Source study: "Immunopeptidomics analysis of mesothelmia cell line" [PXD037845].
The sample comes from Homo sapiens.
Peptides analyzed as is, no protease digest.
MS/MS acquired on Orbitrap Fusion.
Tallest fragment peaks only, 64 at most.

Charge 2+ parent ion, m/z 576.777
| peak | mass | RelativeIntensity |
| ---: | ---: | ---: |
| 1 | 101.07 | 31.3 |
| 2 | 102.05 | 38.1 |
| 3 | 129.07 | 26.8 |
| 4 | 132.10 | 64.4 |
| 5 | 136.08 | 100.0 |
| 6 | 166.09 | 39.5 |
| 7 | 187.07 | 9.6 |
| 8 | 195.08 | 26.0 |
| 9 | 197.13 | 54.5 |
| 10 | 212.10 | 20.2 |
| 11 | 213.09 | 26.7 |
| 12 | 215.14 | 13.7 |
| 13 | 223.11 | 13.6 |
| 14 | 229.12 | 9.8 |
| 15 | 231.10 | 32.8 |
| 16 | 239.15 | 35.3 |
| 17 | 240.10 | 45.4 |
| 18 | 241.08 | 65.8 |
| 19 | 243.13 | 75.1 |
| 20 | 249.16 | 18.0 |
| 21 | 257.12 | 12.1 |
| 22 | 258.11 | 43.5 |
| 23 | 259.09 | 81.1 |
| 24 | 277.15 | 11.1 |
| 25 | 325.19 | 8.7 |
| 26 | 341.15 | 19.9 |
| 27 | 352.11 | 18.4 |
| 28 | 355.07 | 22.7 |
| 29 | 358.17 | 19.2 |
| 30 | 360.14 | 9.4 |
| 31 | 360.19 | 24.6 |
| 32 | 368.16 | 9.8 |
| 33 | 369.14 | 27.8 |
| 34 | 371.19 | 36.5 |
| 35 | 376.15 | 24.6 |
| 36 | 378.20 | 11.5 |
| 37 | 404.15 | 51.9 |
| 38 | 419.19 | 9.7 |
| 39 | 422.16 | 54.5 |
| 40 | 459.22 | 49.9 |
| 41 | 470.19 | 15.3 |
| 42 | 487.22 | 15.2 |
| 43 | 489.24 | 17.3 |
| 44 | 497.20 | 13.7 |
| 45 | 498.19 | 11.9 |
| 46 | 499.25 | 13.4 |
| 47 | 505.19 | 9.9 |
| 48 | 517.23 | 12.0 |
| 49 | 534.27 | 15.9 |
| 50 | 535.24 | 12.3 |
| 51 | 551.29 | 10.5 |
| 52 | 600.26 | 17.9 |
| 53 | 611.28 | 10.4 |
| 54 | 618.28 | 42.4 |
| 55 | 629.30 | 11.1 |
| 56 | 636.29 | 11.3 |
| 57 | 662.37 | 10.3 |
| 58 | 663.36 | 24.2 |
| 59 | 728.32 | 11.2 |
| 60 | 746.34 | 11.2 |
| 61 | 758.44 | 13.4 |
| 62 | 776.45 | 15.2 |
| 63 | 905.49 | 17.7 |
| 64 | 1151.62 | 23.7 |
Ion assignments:
101.07  immonium Q
102.05  a(1)
132.10  y(1)
136.08  immonium Y
197.13  int(LT-H2O)
215.14  int(LT)
231.10  a(2)
240.10  int(QE-H2O)
241.08  b(2)-H2O
243.13  y(2)-H2O
249.16  int(YL-CO)
257.12  int(QQ)
258.11  int(QE)
259.09  b(2)
277.15  int(YL)
358.17  int(TQQ)
360.19  int(YLT-H2O)
371.19  y(3)-H2O
378.20  int(YLT)
404.15  b(3)-H2O
422.16  b(3)
487.22  int(TQQE)
499.25  y(4)-H2O
517.23  b(4)-H2O
535.24  b(4)
618.28  b(5)-H2O
636.29  b(5)
746.34  b(6)-H2O
Matches:
  EEYLTQQEI, probability 99%
Modified residues: none
Theoretical neutral mass: 1151.5346 Da
Share of listed intensity explained: 60%
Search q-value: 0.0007
Species: Homo sapiens
Neutral mass: 1151.539 Da